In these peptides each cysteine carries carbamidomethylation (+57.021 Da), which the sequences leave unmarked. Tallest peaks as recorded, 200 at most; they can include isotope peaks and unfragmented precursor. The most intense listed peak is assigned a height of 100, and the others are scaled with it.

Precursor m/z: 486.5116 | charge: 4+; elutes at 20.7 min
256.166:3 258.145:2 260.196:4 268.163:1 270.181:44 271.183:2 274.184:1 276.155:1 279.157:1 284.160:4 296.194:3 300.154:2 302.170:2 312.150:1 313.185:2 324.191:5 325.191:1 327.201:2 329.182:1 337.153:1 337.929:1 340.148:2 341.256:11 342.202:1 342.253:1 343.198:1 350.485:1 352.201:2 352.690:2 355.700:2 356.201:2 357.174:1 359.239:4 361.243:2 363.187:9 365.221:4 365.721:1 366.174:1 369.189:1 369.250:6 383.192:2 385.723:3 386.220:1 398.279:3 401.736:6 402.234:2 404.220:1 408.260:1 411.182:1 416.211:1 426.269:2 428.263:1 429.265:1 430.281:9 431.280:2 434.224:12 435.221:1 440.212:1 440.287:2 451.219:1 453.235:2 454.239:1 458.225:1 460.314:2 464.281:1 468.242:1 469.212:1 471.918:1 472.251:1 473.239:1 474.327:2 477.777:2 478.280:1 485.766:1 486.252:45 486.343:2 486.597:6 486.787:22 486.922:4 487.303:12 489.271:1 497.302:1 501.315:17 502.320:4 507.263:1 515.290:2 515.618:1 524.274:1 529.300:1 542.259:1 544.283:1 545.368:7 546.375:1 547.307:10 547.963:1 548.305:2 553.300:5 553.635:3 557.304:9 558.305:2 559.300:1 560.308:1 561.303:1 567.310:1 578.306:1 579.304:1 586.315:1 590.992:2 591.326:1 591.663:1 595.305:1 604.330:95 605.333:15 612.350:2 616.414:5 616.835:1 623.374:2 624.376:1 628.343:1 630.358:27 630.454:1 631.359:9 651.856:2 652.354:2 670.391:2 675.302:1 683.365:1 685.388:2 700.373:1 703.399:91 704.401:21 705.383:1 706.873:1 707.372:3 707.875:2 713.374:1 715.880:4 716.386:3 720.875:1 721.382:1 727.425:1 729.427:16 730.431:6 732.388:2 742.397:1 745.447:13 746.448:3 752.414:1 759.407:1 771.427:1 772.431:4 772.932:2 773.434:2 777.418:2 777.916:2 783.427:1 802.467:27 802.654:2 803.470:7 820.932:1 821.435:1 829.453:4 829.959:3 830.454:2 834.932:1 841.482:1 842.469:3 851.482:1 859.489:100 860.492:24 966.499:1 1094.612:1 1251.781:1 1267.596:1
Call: GDINIQAHKDVEYSIIK (strong)
Modifications: none | Monoisotopic mass: 1942.0160 Da | Mass error: +0.7 ppm | Protein: Adventurous gliding motility protein AglS (aglS, Q1CX96) | Neutral mass: 1942.017 Da
Ions assigned:
260.196: y2
460.314: y4
623.374: y5
752.414: y6
851.482: y7
966.499: y8
1094.612: y9
651.856: y11^2+
715.880: y12^2+
772.431: y13^2+
515.290: y13^3+
829.453: y14^2+
553.300: y14^3+
590.992: y15^3+
472.251: y16^4+
489.271: b9^2+
706.873: y12-H2O^2+
707.372: y12-NH3^2+
820.932: y14-NH3^2+
416.211: b8-H2O^2+
258.145: a3
553.635: y14^3+ M+1
591.326: y15^3+ M+1
591.663: y15^3+ M+2
624.376: y5 M+1
652.354: y11^2+ M+1
707.875: y12-NH3^2+ M+1
716.386: y12^2+ M+1
772.932: y13^2+ M+1
773.434: y13^2+ M+2
821.435: y14-NH3^2+ M+1
829.959: y14^2+ M+1
830.454: y14^2+ M+2
Another precursor seems to contribute: IGVVGLASEK [z=2] - b3 270.181, y2 276.155, y3 363.187, b4 369.250, b5 426.269, y4 434.224, y5 547.307, y6 604.330, y7 703.399, y8 802.467, y9 859.489

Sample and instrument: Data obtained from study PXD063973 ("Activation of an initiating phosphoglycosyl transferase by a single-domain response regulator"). The sample is from Myxococcus xanthus DK 1622. The sample: strain: DK1622 background; material: cells. The digest was prepared with trypsin. Instrument and fragmentation method: Orbitrap Exploris 480, HCD.